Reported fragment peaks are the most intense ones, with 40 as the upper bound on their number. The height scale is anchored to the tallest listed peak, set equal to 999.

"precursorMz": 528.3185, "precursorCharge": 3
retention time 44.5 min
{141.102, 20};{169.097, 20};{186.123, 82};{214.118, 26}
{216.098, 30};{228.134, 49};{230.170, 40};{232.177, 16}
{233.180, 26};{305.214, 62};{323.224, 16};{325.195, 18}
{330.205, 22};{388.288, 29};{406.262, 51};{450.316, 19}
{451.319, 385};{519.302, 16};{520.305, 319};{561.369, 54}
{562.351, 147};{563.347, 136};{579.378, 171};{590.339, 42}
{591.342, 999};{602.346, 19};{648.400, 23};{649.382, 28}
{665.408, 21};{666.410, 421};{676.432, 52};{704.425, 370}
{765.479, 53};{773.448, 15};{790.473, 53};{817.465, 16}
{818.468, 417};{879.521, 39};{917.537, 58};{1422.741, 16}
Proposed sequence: [TMTpro]-TNALNVSQK[TMTpro]
Certainty: 99%
Modifications: a TMTpro tag on the N-terminus and a TMTpro tag on K9
Calculated mass: 1581.9336 Da
Explained peaks:
186.123,int. NV-CO
214.118,int. NV
216.098,int. SQ
228.134,int. LN
305.214,whole tag
325.195,y3-NH3²⁺
406.262,b1
451.319,y1
520.305,b2
561.369,y2-H2O
562.351,y2-NH3
563.347,a3
579.378,y2
591.342,b3
648.400,y3-H2O
649.382,y3-NH3
666.410,y3
676.432,a4
704.425,b4
765.479,y4
790.473,a5
818.468,b5
879.521,y5
917.537,b6

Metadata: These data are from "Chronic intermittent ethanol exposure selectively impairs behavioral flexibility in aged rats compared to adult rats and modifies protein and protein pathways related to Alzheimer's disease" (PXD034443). Species sampled: Rattus norvegicus. The sample: material: hippocampus; time: aged (70 weeks old at start); tmt mix: ethanol gavage and water gavage rats; fraction: 10. Protein cleavage by trypsin. Recorded on Q Exactive HF.